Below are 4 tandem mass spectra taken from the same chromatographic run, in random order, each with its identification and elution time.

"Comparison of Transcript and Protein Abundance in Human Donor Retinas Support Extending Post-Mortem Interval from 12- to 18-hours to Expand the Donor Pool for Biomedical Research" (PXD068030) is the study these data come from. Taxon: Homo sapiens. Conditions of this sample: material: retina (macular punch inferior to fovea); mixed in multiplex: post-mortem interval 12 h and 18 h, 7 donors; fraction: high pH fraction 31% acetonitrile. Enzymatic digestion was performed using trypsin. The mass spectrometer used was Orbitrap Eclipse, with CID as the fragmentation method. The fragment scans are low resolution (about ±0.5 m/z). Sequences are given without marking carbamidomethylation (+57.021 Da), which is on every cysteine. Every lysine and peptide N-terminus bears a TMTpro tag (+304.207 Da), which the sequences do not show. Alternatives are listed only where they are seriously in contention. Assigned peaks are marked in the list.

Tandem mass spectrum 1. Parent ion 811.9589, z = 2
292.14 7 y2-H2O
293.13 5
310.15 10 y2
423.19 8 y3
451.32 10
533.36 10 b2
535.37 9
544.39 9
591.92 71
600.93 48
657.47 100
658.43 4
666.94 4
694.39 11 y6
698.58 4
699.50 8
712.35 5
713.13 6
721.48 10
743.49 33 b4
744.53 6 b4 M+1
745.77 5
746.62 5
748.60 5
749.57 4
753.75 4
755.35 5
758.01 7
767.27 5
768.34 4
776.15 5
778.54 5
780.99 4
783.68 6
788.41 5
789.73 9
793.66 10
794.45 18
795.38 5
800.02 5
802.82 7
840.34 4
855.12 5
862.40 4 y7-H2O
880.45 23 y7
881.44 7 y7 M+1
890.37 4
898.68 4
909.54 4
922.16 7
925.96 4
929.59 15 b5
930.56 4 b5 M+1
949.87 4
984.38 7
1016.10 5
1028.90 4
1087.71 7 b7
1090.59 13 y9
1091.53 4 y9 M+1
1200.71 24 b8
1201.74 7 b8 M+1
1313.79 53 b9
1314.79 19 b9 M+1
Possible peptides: {"DIPIWGTLIQY": "99%"}
Eluted at 111.0 min

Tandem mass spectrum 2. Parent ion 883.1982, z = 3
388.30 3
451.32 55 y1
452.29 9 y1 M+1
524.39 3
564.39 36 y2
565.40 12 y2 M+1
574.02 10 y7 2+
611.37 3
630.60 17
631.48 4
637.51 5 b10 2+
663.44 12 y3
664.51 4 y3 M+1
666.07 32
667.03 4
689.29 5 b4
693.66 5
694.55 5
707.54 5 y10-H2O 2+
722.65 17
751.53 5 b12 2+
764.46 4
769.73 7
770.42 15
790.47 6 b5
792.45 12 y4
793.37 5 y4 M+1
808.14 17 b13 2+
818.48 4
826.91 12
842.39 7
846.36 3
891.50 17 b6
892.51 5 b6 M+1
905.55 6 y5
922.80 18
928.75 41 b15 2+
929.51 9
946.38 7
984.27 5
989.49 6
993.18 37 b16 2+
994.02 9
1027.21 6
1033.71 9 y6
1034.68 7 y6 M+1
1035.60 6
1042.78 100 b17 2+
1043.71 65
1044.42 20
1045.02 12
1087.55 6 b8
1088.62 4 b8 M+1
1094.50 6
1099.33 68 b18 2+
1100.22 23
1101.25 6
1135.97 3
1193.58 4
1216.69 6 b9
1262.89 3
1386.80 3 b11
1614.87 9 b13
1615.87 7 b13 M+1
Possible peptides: {"LGTLTTPVEGLDIQLEVLK": "99%"}
Eluted at 102.2 min

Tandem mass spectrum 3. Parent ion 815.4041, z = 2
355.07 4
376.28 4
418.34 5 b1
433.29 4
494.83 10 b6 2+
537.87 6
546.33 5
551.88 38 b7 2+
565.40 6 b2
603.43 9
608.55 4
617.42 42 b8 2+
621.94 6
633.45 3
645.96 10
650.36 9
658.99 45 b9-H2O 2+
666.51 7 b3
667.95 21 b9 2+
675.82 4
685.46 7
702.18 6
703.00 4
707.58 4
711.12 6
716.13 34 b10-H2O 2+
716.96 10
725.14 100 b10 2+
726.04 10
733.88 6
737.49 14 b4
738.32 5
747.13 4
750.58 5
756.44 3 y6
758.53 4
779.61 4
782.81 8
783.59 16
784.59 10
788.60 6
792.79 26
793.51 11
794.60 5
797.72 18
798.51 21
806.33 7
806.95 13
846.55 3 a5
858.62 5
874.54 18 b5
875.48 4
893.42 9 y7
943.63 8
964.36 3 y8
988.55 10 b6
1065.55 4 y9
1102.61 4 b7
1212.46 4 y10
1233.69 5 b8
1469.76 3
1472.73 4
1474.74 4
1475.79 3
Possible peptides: {"LFTAHNNMTNY": "99%"}
Eluted at 56.7 min

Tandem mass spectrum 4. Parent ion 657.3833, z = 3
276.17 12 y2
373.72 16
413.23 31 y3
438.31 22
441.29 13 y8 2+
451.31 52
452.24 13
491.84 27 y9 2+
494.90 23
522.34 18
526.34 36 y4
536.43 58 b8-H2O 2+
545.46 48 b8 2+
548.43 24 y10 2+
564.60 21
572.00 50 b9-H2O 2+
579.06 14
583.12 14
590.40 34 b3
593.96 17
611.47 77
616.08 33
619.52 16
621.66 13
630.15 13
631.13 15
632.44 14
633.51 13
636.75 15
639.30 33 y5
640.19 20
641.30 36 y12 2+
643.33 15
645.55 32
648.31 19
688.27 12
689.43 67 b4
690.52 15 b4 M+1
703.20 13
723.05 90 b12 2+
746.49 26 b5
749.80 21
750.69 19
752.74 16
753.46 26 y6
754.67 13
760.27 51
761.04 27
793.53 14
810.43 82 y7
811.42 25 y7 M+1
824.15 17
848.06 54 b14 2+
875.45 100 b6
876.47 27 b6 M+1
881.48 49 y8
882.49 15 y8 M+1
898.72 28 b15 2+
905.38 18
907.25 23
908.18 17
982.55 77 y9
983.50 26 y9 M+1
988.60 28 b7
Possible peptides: {"ATLVGEITAGNLLHTR": "99%"}
Eluted at 71.6 min